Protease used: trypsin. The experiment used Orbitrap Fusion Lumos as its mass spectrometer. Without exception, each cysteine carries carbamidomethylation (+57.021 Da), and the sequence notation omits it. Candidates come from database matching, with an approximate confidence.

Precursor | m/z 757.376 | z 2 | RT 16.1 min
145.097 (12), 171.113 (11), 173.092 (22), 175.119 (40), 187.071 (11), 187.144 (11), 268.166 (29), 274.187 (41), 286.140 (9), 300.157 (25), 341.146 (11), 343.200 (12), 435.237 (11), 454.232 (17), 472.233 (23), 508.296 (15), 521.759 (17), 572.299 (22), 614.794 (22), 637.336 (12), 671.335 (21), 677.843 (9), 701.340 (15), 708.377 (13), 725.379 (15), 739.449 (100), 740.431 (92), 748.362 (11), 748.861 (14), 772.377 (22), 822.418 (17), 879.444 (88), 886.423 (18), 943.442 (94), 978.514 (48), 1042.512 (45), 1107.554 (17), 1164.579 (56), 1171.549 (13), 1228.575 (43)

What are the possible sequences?
ATIGEVGNAEHM[Oxidation]LR - 99%

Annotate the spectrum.
y_1+ = 175.119; y_3+ = 435.237; y_4+ = 572.299; y_5+ = 701.340; y_6+ = 772.377; y_7+ = 886.423; y_8+ = 943.442; y_9+ = 1042.512; y_9++ = 521.759; y_10+ = 1171.549; y_11+ = 1228.575; y_11++ = 614.794; y_12++ = 671.335; b_2+ = 173.092; b_4+ = 343.200; y_4-CH4SO+ = 508.296; y_6-CH4SO+ = 708.377; y_7-CH4SO+ = 822.418; y_8-CH4SO+ = 879.444; y_9-CH4SO+ = 978.514; y_10-CH4SO+ = 1107.554; y_11-CH4SO+ = 1164.579; b_3-H2O+ = 268.166; b_5-H2O+ = 454.232; a_2+ = 145.097; precursor-CH4SO++ = 725.379; precursor-H2O++ = 748.362; precursor-NH3++ = 748.861; int IG = 171.113; int GE = 187.071; int GEV = 286.140; int IGE = 300.157

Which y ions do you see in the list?
y1, y3, y4, y5, y6, y7, y8, y9, y10, y11 and y12.